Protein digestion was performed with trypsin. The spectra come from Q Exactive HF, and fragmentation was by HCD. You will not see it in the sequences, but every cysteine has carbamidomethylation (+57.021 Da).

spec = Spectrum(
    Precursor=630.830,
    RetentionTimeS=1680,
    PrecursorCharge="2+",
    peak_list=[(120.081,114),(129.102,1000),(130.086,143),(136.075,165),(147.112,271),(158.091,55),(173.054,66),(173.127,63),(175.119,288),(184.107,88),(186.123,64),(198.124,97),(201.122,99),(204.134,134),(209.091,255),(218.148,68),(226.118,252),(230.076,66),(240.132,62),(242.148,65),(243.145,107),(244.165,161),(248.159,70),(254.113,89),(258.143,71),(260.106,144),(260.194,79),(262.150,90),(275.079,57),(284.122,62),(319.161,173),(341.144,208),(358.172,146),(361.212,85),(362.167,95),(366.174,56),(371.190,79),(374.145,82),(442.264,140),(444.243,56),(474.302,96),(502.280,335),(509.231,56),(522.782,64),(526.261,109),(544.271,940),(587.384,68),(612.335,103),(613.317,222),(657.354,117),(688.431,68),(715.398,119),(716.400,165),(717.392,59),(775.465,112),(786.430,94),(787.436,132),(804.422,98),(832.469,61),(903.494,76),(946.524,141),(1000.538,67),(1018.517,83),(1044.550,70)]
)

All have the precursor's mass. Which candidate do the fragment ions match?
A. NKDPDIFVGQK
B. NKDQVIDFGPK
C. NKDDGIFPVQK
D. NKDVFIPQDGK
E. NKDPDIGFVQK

Answer: D
The b and y ion matches total 5 for A, 6 for B, 5 for C, 11 for D and 5 for E.

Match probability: 99%
Peak identities:
| m/z | ion |
|---|---|
| 147.112 | y(1) |
| 204.134 | y(2) |
| 319.161 | y(3) |
| 544.271 | y(5) |
| 657.354 | y(6) |
| 804.422 | y(7) |
| 903.494 | y(8) |
| 1018.517 | y(9) |
| 243.145 | b(2) |
| 358.172 | b(3) |
| 717.392 | b(6) |
| 129.102 | y(1)-H2O |
| 130.086 | y(1)-NH3 |
| 186.123 | y(2)-H2O |
| 526.261 | y(5)-H2O |
| 226.118 | b(2)-NH3 |
| 341.144 | b(3)-NH3 |
| 120.081 | imm(F) |
Likely co-fragmented peptide: DGGSGNSTIIVSR, charge 2, m/z 631.82; its peaks: b(2) 173.054, y(1) 175.119, b(3) 230.076, y(2) 262.150, y(4) 474.302, y(5) 587.384, y(6) 688.431, y(7) 775.465, y(9) 946.524